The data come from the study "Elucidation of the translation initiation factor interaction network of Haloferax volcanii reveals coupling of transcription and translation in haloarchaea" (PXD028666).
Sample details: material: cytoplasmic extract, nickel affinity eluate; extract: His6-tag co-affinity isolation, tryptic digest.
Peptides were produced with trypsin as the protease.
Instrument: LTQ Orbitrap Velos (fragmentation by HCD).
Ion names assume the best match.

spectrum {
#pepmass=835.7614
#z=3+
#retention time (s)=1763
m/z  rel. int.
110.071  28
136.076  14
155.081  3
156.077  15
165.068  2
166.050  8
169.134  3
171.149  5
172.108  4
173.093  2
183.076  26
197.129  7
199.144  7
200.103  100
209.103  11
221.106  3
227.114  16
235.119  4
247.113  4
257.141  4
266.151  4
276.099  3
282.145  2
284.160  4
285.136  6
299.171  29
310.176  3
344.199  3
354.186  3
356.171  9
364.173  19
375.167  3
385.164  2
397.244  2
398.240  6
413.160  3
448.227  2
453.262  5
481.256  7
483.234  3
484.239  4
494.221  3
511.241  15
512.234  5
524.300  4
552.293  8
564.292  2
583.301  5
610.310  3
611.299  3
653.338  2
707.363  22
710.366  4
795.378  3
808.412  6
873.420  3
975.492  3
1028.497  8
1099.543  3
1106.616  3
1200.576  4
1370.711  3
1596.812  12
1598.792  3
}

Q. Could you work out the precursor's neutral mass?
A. 2504.262 Da, from (m/z − 1.00728) × 3.

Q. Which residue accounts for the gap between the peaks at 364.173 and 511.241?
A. A residue mass of 147.068, that of phenylalanine (F), matches the observed gap of 147.068.

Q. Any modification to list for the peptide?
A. Yes. Modification(s): oxidation on M6.

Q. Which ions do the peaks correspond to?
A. 156.077 -> y1 +H; 227.114 -> y2 +A; 364.173 -> y3 +H; 511.241 -> y4 +F; 610.310 -> y5 +V; 707.363 -> y6 +P; 354.186 -> y6²⁺; 808.412 -> y7 +T; 1028.497 -> y9 +GY; 1200.576 -> y11 +TA; 1596.812 -> y15; 200.103 -> b2 +AQ; 299.171 -> b3 +V; 398.240 -> b4 +V; 209.103 -> y2-H2O; 183.076 -> b2-NH3; 282.145 -> b3-NH3; 172.108 -> a2; 155.081 -> int TA-H2O; 169.134 -> int PV-CO; 171.149 -> int VV-CO; 173.093 -> int TA; 197.129 -> int PV; 199.144 -> int VV; 235.119 -> int HP; 247.113 -> int VM[Oxidation]; 257.141 -> int FH-CO; 266.151 -> int PSV-H2O; 284.160 -> int PSV; 285.136 -> int FH; 344.199 -> int PVF; 356.171 -> int FHA; 375.167 -> int VM[Oxidation]Q; 397.244 -> int PSVI; 413.160 -> int M[Oxidation]QH; 481.256 -> int PVFH; 552.293 -> int PVFHA; 110.071 -> immonium H; 136.076 -> immonium Y

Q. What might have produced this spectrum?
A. AQVVVM[Oxidation]QHPSVITAGYTPVFHAH
Posterior probability: 0.95